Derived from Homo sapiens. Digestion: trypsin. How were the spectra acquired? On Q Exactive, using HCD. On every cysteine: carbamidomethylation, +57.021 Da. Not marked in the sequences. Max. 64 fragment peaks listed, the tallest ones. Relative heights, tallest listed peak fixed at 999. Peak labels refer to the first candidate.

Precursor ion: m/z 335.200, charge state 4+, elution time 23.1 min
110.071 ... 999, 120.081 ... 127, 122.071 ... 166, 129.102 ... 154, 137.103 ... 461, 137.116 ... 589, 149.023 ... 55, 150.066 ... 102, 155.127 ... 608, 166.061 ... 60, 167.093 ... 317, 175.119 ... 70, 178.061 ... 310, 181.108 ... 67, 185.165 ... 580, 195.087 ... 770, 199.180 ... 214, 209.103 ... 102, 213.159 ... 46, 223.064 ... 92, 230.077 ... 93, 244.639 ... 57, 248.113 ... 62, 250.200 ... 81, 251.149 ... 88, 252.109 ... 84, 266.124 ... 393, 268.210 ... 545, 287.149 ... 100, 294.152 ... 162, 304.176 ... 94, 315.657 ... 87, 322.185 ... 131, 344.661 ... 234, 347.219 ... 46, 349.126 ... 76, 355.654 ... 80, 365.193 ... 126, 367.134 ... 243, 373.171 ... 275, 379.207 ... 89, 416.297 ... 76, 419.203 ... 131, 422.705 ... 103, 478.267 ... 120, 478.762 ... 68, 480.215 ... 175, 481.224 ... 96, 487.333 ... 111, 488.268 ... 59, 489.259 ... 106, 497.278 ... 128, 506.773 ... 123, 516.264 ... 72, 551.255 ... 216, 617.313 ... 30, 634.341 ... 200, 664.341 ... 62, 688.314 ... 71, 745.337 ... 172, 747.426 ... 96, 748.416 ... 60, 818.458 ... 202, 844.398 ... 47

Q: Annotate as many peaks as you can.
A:
m/z 155.127: y1
m/z 268.210: y2
m/z 497.278: y4
m/z 634.341: y5
m/z 747.426: y6
m/z 818.458: y7
m/z 478.267: y8++
m/z 506.773: y9++
m/z 137.116: y1-H2O
m/z 250.200: y2-H2O
m/z 617.313: y5-NH3
m/z 199.180: a2
m/z 266.124: internal-GHA
m/z 322.185: internal-HAL
m/z 365.193: internal-LHN
m/z 367.134: internal-HND
m/z 379.207: internal-GHAL
m/z 110.071: immonium H

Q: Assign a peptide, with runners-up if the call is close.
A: ILVGHALHNDLK[Label:13C(6)15N(2)]
Match probability: 99%

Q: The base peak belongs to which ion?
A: The peak at m/z 110.071 is the ion immonium H, which here means the immonium ion of histidine.